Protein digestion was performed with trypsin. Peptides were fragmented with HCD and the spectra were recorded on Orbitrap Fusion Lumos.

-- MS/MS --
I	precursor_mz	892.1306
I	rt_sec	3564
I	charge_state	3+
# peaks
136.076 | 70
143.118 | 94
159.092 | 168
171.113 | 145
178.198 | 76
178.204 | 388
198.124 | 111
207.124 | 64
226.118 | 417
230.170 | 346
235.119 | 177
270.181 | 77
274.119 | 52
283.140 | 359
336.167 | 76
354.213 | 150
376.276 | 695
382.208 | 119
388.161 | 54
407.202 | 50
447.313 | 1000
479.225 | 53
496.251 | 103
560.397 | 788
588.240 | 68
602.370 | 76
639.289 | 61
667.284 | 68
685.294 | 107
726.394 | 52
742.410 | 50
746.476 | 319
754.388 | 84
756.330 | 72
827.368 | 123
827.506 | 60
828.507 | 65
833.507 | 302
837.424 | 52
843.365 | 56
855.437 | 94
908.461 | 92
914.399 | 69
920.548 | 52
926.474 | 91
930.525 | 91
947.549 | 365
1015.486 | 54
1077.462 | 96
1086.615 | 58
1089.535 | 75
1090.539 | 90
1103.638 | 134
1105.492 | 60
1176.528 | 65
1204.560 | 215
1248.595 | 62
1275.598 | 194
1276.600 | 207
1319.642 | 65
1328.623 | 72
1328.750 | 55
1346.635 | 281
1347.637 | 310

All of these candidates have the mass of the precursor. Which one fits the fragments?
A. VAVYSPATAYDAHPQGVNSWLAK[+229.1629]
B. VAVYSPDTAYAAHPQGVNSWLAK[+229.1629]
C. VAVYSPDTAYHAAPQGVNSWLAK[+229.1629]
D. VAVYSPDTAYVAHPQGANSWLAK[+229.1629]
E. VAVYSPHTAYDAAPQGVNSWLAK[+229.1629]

Option E.

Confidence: confident, 99%
Assignments: [(136.076, "Imm-Y"), (143.118, "a2+"), (159.092, "Imm-W"), (171.113, "b2+"), (198.124, "int(PQ-CO)"), (207.124, "int(PH-CO)"), (226.118, "int(PQ)"), (230.170, "intact tag"), (235.119, "int(PH)"), (270.181, "b3+"), (274.119, "int(SW)"), (283.140, "int(PQG)"), (336.167, "int(PHT)"), (376.276, "y1+"), (382.208, "int(PQGV)"), (388.161, "int(NSW)"), (407.202, "int(PHTA)"), (447.313, "y2+"), (496.251, "int(PQGVN)"), (560.397, "y3+"), (685.294, "int(PHTAYD)"), (726.394, "a7+"), (746.476, "y4+"), (754.388, "b7+"), (833.507, "y5+"), (837.424, "b8-H2O+"), (855.437, "b8+"), (908.461, "b9-H2O+"), (926.474, "b9+"), (930.525, "y6-NH3+"), (947.549, "y6+"), (1086.615, "y8-NH3+"), (1089.535, "b10+"), (1090.539, "b10+ iso1"), (1103.638, "y8+"), (1204.560, "b11+"), (1275.598, "b12+"), (1276.600, "b12+ iso1"), (1328.623, "b13-H2O+"), (1328.750, "y10+"), (1346.635, "b13+"), (1347.637, "b13+ iso1")]